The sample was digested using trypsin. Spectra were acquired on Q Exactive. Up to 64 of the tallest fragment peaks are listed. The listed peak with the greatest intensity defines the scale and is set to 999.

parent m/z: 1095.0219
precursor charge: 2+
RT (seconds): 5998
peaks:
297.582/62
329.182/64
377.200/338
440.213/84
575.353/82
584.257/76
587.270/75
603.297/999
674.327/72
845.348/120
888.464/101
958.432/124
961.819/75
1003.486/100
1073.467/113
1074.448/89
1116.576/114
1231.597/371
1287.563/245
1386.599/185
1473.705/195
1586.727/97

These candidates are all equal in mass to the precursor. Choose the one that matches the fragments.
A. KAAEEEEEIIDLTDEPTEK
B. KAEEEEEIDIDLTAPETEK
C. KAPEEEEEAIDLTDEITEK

B (KAEEEEEIDIDLTAPETEK). Matching b and y ions: 3 for A, 14 for B and 1 for C.

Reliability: almost certain
Explained peaks: 329.182 [b3], 377.200 [y3], 440.213 [b4-H2O], 587.270 [b5], 603.297 [y5], 674.327 [y6], 845.348 [b7], 888.464 [y8], 958.432 [b8], 1003.486 [y9], 1073.467 [b9], 1116.576 [y10], 1231.597 [y11], 1473.705 [y13], 1586.727 [b14]